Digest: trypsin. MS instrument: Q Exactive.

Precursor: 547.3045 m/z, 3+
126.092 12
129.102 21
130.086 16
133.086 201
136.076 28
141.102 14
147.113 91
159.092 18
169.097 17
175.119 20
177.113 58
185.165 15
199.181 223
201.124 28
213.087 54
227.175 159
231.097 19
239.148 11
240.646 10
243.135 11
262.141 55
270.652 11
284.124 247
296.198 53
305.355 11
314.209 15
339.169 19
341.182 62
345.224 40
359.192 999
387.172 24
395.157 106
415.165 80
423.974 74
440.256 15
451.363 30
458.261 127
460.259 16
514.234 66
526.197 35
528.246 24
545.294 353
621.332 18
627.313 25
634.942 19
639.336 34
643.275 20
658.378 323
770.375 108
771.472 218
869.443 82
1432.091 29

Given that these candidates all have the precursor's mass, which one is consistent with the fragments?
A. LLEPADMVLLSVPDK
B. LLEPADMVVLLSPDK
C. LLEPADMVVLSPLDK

A. Matches (b and y ions) = 10 for A, 8 for B and 7 for C.

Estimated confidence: firm
Fragment assignments: 359.192 is y_3 | 545.294 is y_5 | 658.378 is y_6 | 284.124 is PAD internal | 199.181 is a_2 | 227.175 is b_2 | 458.261 is y_4 | 770.375 is b_7 | 147.113 is y_1 | 869.443 is b_8 | 415.165 is PADM internal | 514.234 is PADMV internal | 341.182 is y_3-H2O | 262.141 is y_2 | 213.087 is PD internal | 296.198 is LLS-H2O internal | 639.336 is b_6 | 201.124 is LS internal | 627.313 is PADMVL internal | 129.102 is y_1-H2O | 621.332 is b_6-H2O | 169.097 is PA internal | 130.086 is y_1-NH3 | 440.256 is y_4-H2O | 314.209 is LLS internal | 141.102 is PA-CO internal | 243.135 is LE internal